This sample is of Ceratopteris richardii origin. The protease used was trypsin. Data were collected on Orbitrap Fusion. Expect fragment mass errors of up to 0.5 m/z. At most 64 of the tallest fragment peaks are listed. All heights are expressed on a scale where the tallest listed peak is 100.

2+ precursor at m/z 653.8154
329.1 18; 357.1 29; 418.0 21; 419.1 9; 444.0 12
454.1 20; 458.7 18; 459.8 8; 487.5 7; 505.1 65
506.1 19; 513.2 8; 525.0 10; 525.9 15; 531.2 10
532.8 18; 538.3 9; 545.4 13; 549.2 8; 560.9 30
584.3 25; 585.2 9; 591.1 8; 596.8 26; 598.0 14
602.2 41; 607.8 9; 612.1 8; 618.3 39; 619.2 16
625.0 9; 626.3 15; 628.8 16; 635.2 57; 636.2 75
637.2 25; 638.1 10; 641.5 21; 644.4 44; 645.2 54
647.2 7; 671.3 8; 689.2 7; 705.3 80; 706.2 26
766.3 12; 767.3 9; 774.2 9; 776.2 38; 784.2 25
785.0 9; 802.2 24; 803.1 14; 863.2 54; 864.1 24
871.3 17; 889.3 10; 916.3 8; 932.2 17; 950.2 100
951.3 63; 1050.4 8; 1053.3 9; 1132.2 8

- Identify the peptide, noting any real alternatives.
  ADAVSSASISNER
Certainty: 99%

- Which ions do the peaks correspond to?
  950.2 y9 | 705.3 y6 | 505.1 y4 | 951.3 y9 iso1 | 863.2 y8 | 644.4 precursor-H2O++ | 602.2 b7 | 618.3 y5 or y12++ | 776.2 y7 | 560.9 y11++ | 357.1 b4 | 706.2 y6 iso1 | 784.2 b9-H2O | 864.1 y8 iso1 | 802.2 b9 | 418.0 y3 | 506.1 y4 iso1 | 329.1 a4 | 871.3 b10-H2O | 803.1 b9 iso1 | 444.0 b5 | 531.2 b6 | 889.3 b10 | 774.2 a9 | 513.2 b6-H2O | 671.3 b8-H2O | 689.2 b8

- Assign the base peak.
  What appears at m/z 950.2 is y9, namely the last 9 residues (SSASISNER), charge 1+.